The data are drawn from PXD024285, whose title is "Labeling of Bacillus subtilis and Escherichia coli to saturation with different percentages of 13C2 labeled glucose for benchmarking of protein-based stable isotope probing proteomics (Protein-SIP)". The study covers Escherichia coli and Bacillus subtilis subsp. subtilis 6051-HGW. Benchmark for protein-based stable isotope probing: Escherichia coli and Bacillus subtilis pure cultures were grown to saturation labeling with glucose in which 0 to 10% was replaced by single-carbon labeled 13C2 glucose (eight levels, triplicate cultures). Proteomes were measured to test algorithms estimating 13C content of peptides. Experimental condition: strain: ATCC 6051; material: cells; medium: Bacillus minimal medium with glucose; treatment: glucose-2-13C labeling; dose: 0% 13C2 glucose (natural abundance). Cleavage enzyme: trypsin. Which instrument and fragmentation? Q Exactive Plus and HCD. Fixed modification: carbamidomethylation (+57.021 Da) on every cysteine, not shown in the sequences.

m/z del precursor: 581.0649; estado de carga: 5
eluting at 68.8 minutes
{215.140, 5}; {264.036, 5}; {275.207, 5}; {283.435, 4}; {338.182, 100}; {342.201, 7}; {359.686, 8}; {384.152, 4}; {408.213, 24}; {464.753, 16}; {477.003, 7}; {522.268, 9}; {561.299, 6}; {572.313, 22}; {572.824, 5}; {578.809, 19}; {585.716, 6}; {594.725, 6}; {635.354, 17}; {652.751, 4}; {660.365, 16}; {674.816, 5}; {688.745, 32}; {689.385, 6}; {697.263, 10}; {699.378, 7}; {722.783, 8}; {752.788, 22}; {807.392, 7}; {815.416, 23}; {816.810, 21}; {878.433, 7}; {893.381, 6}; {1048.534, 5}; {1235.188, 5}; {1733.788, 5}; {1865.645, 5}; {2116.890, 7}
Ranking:
- GMMTTVHSYTNDQQILDLPHKDYR + a calcium ion in place of two protons (+37.947 Da) (site open) (prob. 40%)
Neutral mass: 2900.288 Da
Matched peaks:
{215.140, 5} n/a; {264.036, 5} n/a; {275.207, 5} n/a; {283.435, 4} n/a; {338.182, 100} y2; {342.201, 7} internal ILD; {359.686, 8} y5^2; {384.152, 4} n/a; {408.213, 24} y6^2; {464.753, 16} y7^2; {477.003, 7} n/a; {522.268, 9} y8^2; {561.299, 6} n/a; {572.313, 22} n/a; {572.824, 5} n/a; {578.809, 19} y9^2; {585.716, 6} n/a; {594.725, 6} n/a; {635.354, 17} y10^2; {652.751, 4} n/a; {660.365, 16} n/a; {674.816, 5} n/a; {688.745, 32} b12^2; {689.385, 6} n/a; {697.263, 10} n/a; {699.378, 7} y11^2; {722.783, 8} n/a; {752.788, 22} b13^2; {807.392, 7} n/a; {815.416, 23} y6; {816.810, 21} b14^2; {878.433, 7} n/a; {893.381, 6} n/a; {1048.534, 5} n/a; {1235.188, 5} n/a; {1733.788, 5} n/a; {1865.645, 5} n/a; {2116.890, 7} n/a